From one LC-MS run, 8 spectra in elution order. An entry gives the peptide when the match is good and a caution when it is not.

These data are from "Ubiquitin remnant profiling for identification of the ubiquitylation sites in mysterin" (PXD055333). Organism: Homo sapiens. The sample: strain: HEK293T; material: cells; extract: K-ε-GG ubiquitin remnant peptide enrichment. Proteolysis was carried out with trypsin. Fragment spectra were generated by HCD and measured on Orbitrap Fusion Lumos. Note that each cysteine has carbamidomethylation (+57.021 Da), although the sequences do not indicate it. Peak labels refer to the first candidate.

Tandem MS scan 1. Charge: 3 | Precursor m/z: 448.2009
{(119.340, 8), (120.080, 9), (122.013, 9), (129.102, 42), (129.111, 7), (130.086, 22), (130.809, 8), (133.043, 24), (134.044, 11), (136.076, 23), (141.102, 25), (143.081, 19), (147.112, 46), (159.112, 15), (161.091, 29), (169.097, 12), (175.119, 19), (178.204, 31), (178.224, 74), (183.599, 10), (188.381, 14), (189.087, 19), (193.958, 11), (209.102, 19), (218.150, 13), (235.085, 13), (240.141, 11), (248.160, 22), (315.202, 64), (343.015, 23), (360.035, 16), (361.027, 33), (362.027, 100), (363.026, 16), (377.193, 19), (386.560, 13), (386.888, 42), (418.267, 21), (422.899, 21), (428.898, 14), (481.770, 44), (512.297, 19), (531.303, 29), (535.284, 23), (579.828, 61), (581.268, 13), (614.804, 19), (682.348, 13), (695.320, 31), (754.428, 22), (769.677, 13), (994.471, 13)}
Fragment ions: 315.20 is y(3), 147.11 is y(1), 129.10 is y(1)-H2O, 695.32 is y(6), 161.09 is a(2), 133.04 is imm C(cam), 535.28 is y(5), 136.08 is imm Y, 130.09 is y(1)-NH3, 189.09 is b(2), 218.15 is y(2), 994.47 is y(8)
Peptide call: STCGK(gg)CGYPAK
Reliability: 99%
Not ruled out: none close
Modifications: a diglycine remnant of ubiquitin on K5; Formula: C54H87N17O19S2; Precursor mass error: +0.2 ppm; Species: Homo sapiens

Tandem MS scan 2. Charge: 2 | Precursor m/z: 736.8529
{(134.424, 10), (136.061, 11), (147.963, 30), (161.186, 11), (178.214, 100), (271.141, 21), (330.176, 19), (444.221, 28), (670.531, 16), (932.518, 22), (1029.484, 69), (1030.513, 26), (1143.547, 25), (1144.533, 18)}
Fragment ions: 1029.48 is y(9), 444.22 is b(3), 1143.55 is y(10), 330.18 is b(2)
Peptide call: SK(gg)NPDDLQEANK
Reliability: 60%
Not ruled out: none close

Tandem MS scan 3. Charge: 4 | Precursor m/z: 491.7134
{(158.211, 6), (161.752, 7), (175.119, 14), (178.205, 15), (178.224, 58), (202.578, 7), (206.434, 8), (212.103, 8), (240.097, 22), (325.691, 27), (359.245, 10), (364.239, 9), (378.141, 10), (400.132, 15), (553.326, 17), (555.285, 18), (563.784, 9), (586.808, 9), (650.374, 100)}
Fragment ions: 650.37 is y(6), 325.69 is y(6)++, 240.10 is b(2)-H2O, 555.29 is y(9)++, 553.33 is y(5), 400.13 is b(3)-H2O, 175.12 is y(1), 359.25 is y(3)
Peptide call: EQCCYNCGK(gg)PGHLAR
Reliability: 90%
Not ruled out: none close
Modifications: a diglycine remnant of ubiquitin on K9; Formula: C78H122N28O26S3; Precursor mass error: -0.1 ppm; Species: Homo sapiens

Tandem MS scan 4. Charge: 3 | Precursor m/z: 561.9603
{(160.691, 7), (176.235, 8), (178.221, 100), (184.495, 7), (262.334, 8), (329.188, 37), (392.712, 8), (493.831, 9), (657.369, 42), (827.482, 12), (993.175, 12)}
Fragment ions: 657.37 is y(6), 329.19 is y(6)++, 827.48 is y(8)
Peptide call: EKQDEQVGLPGK(gg)GGK
Reliability: 45%
Not ruled out: EKQDEQVGLPGKGGK(gg) (15%)
Same sequence; the site is what is uncertain.

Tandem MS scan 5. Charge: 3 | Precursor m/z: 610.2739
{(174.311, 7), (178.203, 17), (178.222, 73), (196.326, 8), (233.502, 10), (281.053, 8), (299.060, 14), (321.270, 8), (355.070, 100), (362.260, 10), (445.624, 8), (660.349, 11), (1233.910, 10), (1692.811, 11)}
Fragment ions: 660.35 is y(7)
Peptide call: CK(gg)ICESYNTAQAGGR
Reliability: 60%
Not ruled out: none close

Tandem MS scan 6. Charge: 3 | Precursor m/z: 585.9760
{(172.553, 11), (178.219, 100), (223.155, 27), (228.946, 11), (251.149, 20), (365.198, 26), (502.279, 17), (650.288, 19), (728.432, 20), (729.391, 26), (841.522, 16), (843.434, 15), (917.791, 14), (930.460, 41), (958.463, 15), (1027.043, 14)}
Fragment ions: 930.46 is y(9), 223.16 is a(2), 365.20 is y(6)++, 729.39 is y(6), 251.15 is b(2), 843.43 is y(8)
Peptide call: HIYAK(gg)VSGGPSLEQR
Reliability: 90%
Not ruled out: none close
Modifications: a diglycine remnant of ubiquitin on K5; Formula: C76H122N24O24; Precursor mass error: -0.1 ppm; Species: Homo sapiens

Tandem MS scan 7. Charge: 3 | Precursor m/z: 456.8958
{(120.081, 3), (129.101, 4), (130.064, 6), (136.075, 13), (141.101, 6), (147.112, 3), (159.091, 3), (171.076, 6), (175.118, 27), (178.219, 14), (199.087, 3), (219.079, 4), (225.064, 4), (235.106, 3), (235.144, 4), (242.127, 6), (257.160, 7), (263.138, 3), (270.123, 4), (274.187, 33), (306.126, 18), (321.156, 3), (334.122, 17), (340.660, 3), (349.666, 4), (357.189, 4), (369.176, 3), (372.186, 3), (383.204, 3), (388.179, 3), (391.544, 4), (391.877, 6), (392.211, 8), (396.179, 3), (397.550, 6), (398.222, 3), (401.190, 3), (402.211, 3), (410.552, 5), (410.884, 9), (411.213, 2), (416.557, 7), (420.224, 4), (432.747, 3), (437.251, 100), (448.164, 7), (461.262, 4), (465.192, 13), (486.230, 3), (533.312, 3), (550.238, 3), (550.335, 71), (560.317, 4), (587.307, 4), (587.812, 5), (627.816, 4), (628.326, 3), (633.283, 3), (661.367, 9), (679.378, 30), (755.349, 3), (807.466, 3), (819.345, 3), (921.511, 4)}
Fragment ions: 437.25 is y(3), 550.34 is y(4), 274.19 is y(2), 679.38 is y(5), 175.12 is y(1), 306.13 is a(2), 334.12 is b(2), 136.08 is imm Y, 661.37 is y(5)-H2O, 448.16 is b(3), 257.16 is y(2)-NH3, 270.12 is b(2)-CH4SO, 420.22 is y(3)-NH3, 921.51 is y(6), 357.19 is int. NK(gg), 235.14 is int. YV-CO, 461.26 is y(6)++, 159.09 is imm W, 486.23 is int. NK(gg)E, 533.31 is y(4)-NH3, 263.14 is int. YV, 819.35 is b(5), 755.35 is b(5)-CH4SO, 372.19 is int. K(gg)E
Peptide call: M(ox)WNK(gg)ELYVR
Reliability: 99%
Not ruled out: none close
Modifications: oxidation on M1 and a diglycine remnant of ubiquitin on K4; Formula: C61H93N17O17S; Precursor mass error: -0.0 ppm; Species: Homo sapiens

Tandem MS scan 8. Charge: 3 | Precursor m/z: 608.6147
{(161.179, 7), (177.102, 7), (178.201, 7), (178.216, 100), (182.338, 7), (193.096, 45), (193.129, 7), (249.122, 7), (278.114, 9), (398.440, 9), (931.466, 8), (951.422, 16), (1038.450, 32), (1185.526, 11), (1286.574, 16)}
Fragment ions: 193.10 is a(2), 1038.45 is y(8), 1286.57 is y(10), 951.42 is y(7), 1185.53 is y(9), 278.11 is b(3), 249.12 is int. TF
Peptide call: GYGFITFSDSECAK(gg)K
Reliability: 85%
Not ruled out: none close
Modifications: a diglycine remnant of ubiquitin on K14; Formula: C80H118N20O27S; Precursor mass error: +1.5 ppm; Species: Homo sapiens